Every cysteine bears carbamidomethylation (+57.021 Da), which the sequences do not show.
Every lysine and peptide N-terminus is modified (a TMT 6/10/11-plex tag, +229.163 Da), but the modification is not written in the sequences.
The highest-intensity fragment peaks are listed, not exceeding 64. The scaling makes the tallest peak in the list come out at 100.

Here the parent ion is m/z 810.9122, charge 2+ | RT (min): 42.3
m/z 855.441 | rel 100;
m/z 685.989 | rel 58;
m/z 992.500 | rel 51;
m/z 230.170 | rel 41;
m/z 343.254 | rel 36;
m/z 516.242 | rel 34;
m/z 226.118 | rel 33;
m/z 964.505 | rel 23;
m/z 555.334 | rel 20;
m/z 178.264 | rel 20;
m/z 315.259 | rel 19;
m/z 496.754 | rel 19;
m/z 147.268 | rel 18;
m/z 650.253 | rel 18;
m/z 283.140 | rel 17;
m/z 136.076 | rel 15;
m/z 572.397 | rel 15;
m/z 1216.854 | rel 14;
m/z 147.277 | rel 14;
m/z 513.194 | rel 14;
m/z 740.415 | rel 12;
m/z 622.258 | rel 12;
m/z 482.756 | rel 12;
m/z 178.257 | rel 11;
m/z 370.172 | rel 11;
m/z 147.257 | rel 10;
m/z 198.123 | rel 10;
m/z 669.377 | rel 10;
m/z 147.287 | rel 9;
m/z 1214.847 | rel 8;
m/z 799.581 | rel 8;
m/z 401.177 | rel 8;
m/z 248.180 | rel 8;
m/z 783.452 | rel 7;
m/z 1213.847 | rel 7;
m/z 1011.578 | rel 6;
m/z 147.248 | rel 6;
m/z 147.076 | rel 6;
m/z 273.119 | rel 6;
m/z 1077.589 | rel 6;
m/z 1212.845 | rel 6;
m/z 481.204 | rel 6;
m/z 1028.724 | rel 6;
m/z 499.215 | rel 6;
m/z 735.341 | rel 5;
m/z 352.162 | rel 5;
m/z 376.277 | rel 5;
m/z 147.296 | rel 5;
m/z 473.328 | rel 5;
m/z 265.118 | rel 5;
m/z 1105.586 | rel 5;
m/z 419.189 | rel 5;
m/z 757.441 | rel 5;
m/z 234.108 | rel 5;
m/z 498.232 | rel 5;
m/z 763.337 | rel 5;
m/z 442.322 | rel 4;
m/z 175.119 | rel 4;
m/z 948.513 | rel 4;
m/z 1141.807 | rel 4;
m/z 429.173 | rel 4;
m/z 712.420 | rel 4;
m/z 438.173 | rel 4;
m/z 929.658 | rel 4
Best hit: LPDNADHIPQGSQ
Conf.: high, 99%
Modifications: only the fixed ones
Chemical formula: C66[13C]4H110N19[15N]O24
Calculated mass: 1619.8106 Da
Precursor mass error: -0.5 ppm
Protein: Ecdysoneless cell cycle regulator (Ecd, G3I2P4)
Taxon: Cricetulus griseus
Neutral mass: 1619.810 Da
Annotated peaks: 147.076 (y1) | 234.108 (y2) | 419.189 (y4) | 516.242 (y5) | 343.254 (b1) | 555.334 (b3) | 669.377 (b4) | 740.415 (b5) | 855.441 (b6) | 992.500 (b7) | 496.754 (b7^2) | 1105.586 (b8) | 273.119 (y3-18) | 401.177 (y4-18) | 498.232 (y5-18) | 499.215 (y5-17) | 315.259 (a1) | 712.420 (a5) | 964.505 (a7) | 1077.589 (a8) | 283.140 (int. PQG) | 370.172 (int. PQGS) | 438.173 (int. NADH) | 513.194 (int. PDNAD) | 650.253 (int. PDNADH) | 230.170 (tag ion)

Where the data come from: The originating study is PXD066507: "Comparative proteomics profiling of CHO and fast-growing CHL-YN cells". Species sampled: Cricetulus griseus. The sample: tmt channels: CHO-K1-IgG cells, CHL-YN-IgG cells, lung tissue (triplicates); fraction: 23. Protease used: trypsin. MS/MS on Orbitrap Fusion Lumos, fragmentation by HCD.